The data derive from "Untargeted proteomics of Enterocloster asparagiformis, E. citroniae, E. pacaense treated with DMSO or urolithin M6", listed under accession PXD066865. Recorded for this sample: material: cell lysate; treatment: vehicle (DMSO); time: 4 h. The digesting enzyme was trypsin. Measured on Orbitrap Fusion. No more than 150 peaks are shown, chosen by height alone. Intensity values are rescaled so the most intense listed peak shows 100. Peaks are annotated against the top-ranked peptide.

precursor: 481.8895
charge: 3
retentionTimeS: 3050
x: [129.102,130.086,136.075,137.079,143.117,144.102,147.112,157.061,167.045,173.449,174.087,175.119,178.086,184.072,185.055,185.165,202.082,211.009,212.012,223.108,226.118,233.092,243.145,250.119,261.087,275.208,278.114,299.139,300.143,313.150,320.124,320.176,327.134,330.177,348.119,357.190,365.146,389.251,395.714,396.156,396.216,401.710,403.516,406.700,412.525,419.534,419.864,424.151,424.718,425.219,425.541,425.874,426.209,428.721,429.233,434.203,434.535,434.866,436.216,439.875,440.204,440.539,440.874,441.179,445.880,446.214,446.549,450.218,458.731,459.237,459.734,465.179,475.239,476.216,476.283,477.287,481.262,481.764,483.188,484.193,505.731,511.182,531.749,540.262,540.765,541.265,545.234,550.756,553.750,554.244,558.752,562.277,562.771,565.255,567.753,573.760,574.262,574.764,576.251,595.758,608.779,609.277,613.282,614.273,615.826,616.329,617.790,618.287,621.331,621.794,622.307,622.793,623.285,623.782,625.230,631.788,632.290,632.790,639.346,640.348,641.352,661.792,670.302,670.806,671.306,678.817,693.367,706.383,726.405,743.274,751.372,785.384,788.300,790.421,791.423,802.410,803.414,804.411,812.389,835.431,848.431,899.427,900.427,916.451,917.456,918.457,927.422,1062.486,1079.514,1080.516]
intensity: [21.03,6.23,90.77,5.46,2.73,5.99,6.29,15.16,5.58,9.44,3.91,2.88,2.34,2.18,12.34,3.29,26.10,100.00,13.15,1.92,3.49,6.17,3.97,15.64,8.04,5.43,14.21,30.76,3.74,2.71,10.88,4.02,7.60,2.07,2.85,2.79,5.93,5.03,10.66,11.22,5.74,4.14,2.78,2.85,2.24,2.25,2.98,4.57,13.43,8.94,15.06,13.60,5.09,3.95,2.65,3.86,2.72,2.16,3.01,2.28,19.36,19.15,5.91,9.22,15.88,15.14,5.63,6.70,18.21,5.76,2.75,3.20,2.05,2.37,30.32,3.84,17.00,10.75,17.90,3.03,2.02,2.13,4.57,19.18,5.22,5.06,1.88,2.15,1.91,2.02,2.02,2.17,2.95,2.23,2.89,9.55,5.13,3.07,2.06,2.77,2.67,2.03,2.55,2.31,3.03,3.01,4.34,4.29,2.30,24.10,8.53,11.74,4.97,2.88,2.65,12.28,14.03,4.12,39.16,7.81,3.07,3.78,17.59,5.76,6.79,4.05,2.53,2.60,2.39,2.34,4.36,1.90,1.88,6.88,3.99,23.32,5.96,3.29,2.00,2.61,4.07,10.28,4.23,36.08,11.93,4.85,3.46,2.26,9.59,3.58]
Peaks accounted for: 147.112 -> y1 | 275.208 -> y2 | 389.251 -> y3 | 476.283 -> y4 | 639.346 -> y5 | 320.176 -> y5++ | 802.410 -> y6 | 401.710 -> y6++ | 916.451 -> y7 | 458.731 -> y7++ | 1079.514 -> y8 | 540.262 -> y8++ | 621.794 -> y9++ | 678.817 -> y10++ | 202.082 -> b2 | 365.146 -> b3 | 129.102 -> y1-H2O | 130.086 -> y1-NH3 | 621.331 -> y5-H2O | 785.384 -> y6-NH3 | 899.427 -> y7-NH3 | 450.218 -> y7-NH3++ | 1062.486 -> y8-NH3 | 531.749 -> y8-NH3++ | 613.282 -> y9-NH3++ | 670.302 -> y10-NH3++ | 184.072 -> b2-H2O | 185.055 -> b2-NH3 | 348.119 -> b3-NH3 | 511.182 -> b4-NH3 | 625.230 -> b5-NH3 | 174.087 -> a2 | 476.216 -> p-NH3+++ | 243.145 -> internal NK | 250.119 -> internal NY-CO | 278.114 -> internal NY | 299.139 -> internal YY-CO | 327.134 -> internal YY | 330.177 -> internal SNK | 441.179 -> internal NYY | 136.075 -> immonium Y | 137.079 -> immonium Y M+1 | 300.143 -> internal YY-CO M+1 | 459.237 -> y7++ M+1 | 459.734 -> y7++ M+2 | 477.287 -> y4 M+1 | 540.765 -> y8++ M+1 | 541.265 -> y8++ M+2 | 640.348 -> y5 M+1 | 641.352 -> y5 M+2 | 670.806 -> y10-NH3++ M+1 | 671.306 -> y10-NH3++ M+2 | 803.414 -> y6 M+1 | 804.411 -> y6 M+2 | 900.427 -> y7-NH3 M+1 | 917.456 -> y7 M+1 | 918.457 -> y7 M+2 | 1080.516 -> y8 M+1
Candidate sequences:
* SNYYNYYSNKK (prob. 0.99)
PTMs: none | Calculated monoisotopic mass: 1442.6466 Da | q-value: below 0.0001 | Taxon: Enterocloster hominis | Precursor neutral mass: 1442.647 Da | Residues whose order the peaks leave open: none